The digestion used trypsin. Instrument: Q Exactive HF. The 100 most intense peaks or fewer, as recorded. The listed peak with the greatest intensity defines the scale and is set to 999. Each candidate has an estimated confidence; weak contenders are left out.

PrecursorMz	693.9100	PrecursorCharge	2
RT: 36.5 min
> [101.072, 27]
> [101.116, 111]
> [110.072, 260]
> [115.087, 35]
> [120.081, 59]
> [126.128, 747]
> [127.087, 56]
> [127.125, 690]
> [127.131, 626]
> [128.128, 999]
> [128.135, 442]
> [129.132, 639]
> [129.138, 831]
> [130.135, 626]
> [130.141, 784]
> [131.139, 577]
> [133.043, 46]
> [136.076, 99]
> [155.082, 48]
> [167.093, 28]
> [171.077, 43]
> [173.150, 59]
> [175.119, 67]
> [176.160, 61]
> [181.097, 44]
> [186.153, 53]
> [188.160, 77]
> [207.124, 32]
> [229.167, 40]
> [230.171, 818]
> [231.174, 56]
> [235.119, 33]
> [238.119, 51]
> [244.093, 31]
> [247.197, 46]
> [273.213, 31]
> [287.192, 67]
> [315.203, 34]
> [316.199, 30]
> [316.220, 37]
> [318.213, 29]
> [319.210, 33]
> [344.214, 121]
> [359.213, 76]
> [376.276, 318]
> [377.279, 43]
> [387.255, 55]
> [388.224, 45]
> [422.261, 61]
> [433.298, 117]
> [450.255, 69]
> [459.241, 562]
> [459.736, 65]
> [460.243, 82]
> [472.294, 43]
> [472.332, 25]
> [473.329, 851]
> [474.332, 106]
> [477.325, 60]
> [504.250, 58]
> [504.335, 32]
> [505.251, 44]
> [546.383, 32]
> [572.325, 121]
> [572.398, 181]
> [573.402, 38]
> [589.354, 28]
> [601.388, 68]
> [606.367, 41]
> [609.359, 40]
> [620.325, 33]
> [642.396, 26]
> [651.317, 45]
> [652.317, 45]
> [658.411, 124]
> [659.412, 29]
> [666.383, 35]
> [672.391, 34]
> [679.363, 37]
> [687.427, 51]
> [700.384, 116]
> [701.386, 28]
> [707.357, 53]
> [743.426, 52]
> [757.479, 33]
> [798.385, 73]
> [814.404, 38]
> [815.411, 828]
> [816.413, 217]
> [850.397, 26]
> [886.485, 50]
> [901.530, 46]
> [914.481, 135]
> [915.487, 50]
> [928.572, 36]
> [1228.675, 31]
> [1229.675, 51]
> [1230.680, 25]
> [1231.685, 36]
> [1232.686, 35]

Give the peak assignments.
101.072 -> imm. Q | 126.128 -> reporter | 127.125 -> reporter | 127.131 -> reporter | 128.128 -> reporter | 128.135 -> reporter | 129.132 -> reporter | 129.138 -> reporter | 130.135 -> reporter | 130.141 -> reporter | 131.139 -> reporter | 230.171 -> intact tag | 231.174 -> intact tag isotope | 244.093 -> internal QD | 316.220 -> a1 | 344.214 -> b1 | 376.276 -> y1 | 377.279 -> y1 isotope | 459.241 -> b2 | 460.243 -> b2 isotope | 473.329 -> y2 | 474.332 -> y2 isotope | 572.325 -> b3 | 572.398 -> y3 | 573.402 -> y3 isotope | 672.391 -> a4 | 687.427 -> y4 | 700.384 -> b4 | 701.386 -> b4 isotope | 798.385 -> b5-NH3 | 815.411 -> b5 | 816.413 -> b5 isotope | 886.485 -> a6 | 914.481 -> b6 | 915.487 -> b6 isotope | 928.572 -> y6

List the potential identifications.
(+229.16)-NDLQDVPK(+229.16) (high)